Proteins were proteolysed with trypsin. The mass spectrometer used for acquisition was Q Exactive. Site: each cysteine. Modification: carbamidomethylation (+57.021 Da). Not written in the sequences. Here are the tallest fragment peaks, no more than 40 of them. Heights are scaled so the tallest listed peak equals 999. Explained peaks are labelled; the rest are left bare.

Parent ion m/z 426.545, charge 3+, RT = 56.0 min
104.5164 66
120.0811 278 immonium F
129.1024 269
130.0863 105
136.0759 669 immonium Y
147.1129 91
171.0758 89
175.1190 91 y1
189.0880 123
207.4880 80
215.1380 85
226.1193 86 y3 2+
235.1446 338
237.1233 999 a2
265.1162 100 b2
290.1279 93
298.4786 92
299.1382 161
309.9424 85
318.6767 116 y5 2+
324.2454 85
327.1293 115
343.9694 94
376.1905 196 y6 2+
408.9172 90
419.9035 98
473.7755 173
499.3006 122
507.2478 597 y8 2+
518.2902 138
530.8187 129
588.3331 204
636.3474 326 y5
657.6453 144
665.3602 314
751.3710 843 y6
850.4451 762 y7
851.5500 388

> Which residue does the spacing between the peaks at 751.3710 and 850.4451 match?
Observed 99.0741, residue mass 99.0684, matched to valine (V).

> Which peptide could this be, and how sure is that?
* TYYVDKGFER, 99%

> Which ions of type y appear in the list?
y1, y3, y5, y6, y7 and y8.

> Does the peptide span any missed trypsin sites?
1, located after K6.

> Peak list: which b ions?
b2.